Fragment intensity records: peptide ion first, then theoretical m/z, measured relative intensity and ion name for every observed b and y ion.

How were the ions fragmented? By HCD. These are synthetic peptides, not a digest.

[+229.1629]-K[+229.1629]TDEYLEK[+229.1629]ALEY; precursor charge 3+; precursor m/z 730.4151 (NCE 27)
182.081 = 6 (y(1))
294.218 = 3 (b(1)++)
311.124 = 6 (y(2))
344.742 = 3 (b(2)++)
402.255 = 100 (b(3)++)
466.776 = 32 (b(4)++)
547.818 = 3 (y(7)++)
548.308 = 35 (b(5)++)
604.850 = 42 (b(6)++)
669.371 = 45 (b(7)++)
803.503 = 3 (b(3))
848.000 = 16 (b(8)++)
852.503 = 16 (y(5))
883.519 = 16 (b(9)++)
940.061 = 19 (b(10)++)
981.545 = 23 (y(6))
1004.582 = 6 (b(11)++)
1094.630 = 10 (y(7))
1095.609 = 6 (b(5))
1257.693 = 13 (y(8))
1386.735 = 26 (y(9))

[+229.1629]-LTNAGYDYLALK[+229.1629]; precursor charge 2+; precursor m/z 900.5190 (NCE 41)
343.254 = 69 (b(1))
376.276 = 89 (y(1))
444.302 = 36 (b(2))
489.360 = 45 (y(2))
558.345 = 53 (b(3))
560.397 = 48 (y(3))
629.382 = 27 (b(4))
673.481 = 19 (y(4))
686.403 = 38 (b(5))
836.544 = 25 (y(5))
849.467 = 13 (b(6))
951.571 = 9 (y(6))
964.494 = 100 (b(7))
1114.635 = 2 (y(7))
1127.557 = 34 (b(8))
1171.656 = 7 (y(8))
1240.641 = 17 (b(9))
1242.693 = 4 (y(9))
1311.678 = 11 (b(10))
1356.736 = 3 (y(10))
1424.762 = 2 (b(11))
1457.784 = 3 (y(11))

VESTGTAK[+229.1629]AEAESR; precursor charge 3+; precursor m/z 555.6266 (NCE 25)
229.118 = 27 (b(2))
262.151 = 2 (y(2))
316.150 = 3 (b(3))
462.231 = 3 (y(4))
502.285 = 1 (b(8)++)
510.288 = 5 (y(7)++)
537.803 = 1 (b(9)++)
545.806 = 8 (y(8)++)
591.273 = 3 (y(5))
596.330 = 6 (y(9)++)
602.325 = 1 (b(10)++)
624.841 = 23 (y(10)++)
662.310 = 6 (y(6))
675.365 = 14 (y(11)++)
718.881 = 100 (y(12)++)
783.402 = 15 (y(13)++)

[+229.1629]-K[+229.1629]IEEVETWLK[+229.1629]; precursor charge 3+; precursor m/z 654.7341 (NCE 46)
294.218 = 28 (b(1)++)
350.760 = 14 (b(2)++)
376.276 = 91 (y(1))
415.281 = 72 (b(3)++)
479.802 = 100 (b(4)++)
489.360 = 69 (y(2))
529.337 = 25 (b(5)++)
587.428 = 33 (b(1))
593.858 = 42 (b(6)++)
644.382 = 10 (b(7)++)
675.439 = 31 (y(3))
700.512 = 10 (b(2))
776.487 = 21 (y(4))
829.555 = 21 (b(3))
905.529 = 9 (y(5))
958.597 = 30 (b(4))
1004.598 = 5 (y(6))
1057.666 = 9 (b(5))
1133.640 = 4 (y(7))
1186.708 = 14 (b(6))
1262.683 = 2 (y(8))
1287.756 = 4 (b(7))

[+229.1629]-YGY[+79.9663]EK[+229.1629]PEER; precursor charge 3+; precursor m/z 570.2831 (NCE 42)
175.119 = 100 (y(1))
304.162 = 95 (y(2))
393.234 = 23 (b(1))
433.204 = 3 (y(3))
444.261 = 19 (y(5)++)
450.255 = 17 (b(2))
508.782 = 2 (y(6)++)
530.257 = 40 (y(4))
590.296 = 38 (b(5)++)
630.297 = 2 (y(7)++)
638.823 = 2 (b(6)++)
658.808 = 9 (y(8)++)
693.285 = 12 (b(3))
703.344 = 20 (b(7)++)
767.865 = 20 (b(8)++)
822.327 = 13 (b(4))
887.515 = 1 (y(5))
1016.557 = 2 (y(6))
1316.609 = 6 (y(8))

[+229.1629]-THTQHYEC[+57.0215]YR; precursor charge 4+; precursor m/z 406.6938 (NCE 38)
175.119 = 97 (y(1))
234.642 = 20 (b(2)++)
249.610 = 4 (y(3)++)
278.819 = 5 (b(5)+++)
285.166 = 11 (b(3)++)
331.218 = 40 (b(1))
338.182 = 44 (y(2))
349.195 = 16 (b(4)++)
417.725 = 25 (b(5)++)
464.193 = 13 (y(6)++)
468.277 = 28 (b(2))
498.213 = 100 (y(3))
569.324 = 26 (b(3))
627.255 = 87 (y(4))
697.383 = 55 (b(4))
790.319 = 49 (y(5))
927.378 = 12 (y(6))

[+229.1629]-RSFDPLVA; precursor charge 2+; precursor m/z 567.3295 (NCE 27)
189.123 = 9 (y(2))
368.203 = 100 (b(4)++)
399.260 = 21 (y(4))
416.729 = 4 (b(5)++)
473.271 = 33 (b(6)++)
522.806 = 68 (b(7)++)
735.399 = 29 (b(4))
945.536 = 9 (b(6))

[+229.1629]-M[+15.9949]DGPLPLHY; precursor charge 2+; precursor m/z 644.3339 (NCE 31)
319.140 = 100 (y(2))
377.206 = 3 (b(1))
432.224 = 5 (y(3))
492.233 = 18 (b(2))
529.277 = 35 (y(4))
549.254 = 16 (b(3))
553.797 = 14 (b(8)++)
642.361 = 2 (y(5))
739.414 = 2 (y(6))
759.391 = 96 (b(5))
796.435 = 8 (y(7))
856.444 = 6 (b(6))
911.462 = 2 (y(8))
969.528 = 85 (b(7))